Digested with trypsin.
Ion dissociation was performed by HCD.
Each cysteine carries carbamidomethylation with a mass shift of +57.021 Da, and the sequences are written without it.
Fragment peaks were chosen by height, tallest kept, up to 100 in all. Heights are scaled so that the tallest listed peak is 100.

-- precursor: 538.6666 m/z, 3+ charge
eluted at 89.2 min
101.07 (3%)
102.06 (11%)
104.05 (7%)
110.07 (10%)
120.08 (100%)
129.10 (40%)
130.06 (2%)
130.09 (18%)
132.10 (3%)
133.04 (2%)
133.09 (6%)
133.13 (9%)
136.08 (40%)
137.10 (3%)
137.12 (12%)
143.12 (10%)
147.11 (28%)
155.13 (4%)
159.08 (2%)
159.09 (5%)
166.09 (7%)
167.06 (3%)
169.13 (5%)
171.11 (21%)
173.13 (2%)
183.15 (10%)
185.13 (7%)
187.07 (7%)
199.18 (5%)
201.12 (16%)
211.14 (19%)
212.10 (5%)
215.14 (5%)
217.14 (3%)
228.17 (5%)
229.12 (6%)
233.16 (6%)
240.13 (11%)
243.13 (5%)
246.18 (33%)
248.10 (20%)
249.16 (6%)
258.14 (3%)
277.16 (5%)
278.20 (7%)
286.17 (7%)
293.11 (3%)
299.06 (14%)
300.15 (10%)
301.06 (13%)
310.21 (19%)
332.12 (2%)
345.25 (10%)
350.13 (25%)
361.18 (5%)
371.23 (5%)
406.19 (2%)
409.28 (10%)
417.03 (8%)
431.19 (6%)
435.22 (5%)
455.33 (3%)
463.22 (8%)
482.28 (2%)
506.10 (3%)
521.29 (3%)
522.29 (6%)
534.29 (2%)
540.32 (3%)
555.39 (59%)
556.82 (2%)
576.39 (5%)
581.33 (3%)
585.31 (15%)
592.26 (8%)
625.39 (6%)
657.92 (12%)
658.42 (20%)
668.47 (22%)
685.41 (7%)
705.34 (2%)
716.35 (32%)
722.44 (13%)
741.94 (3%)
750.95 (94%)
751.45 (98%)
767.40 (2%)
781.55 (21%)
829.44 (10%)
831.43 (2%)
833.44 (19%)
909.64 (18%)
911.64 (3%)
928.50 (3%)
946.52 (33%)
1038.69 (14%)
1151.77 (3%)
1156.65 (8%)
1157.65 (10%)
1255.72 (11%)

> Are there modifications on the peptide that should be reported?
No, there is none to report.

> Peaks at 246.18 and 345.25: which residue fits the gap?
The gap is 99.07, which matches valine (V), residue mass 99.07.

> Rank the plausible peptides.
IGEYLEKIIPLVVK (prob. 99%)

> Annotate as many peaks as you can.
{"immonium E": 102.06, "y1-18": 129.10, "y1-17": 130.09, "immonium Y": 136.08, "a2": 143.12, "y1": 147.11, "int. GE-28": 159.08, "b2": 171.11, "y3^2": 173.13, "int. IP-28": 183.15, "int. GE": 187.07, "int. IP": 211.14, "int. LE-28": 215.14, "y2-18": 228.17, "int. EK-18": 240.13, "int. LE": 243.13, "y2": 246.18, "int. YL-28": 249.16, "int. EK": 258.14, "int. YL": 277.16, "y5^2": 278.20, "int. EY": 293.11, "b3": 300.15, "int. PLV": 310.21, "int. GEY-18": 332.12, "y3": 345.25, "int. GEY": 350.13, "int. LEK": 371.23, "int. EYL": 406.19, "int. PLVV": 409.28, "a4": 435.22, "y8^2": 455.33, "b4": 463.22, "int. YLEK": 534.29, "y5": 555.39, "y10^2": 576.39, "y11^2": 657.92, "y11^2 M+1": 658.42, "y6": 668.47, "b6": 705.34, "y12^2": 722.44, "y13-18^2": 741.94, "y13^2": 750.95, "y13^2 M+1": 751.45, "y7": 781.55, "b7": 833.44, "y8": 909.64, "b8": 946.52, "y9": 1038.69, "y10": 1151.77, "b10": 1156.65, "b10 M+1": 1157.65}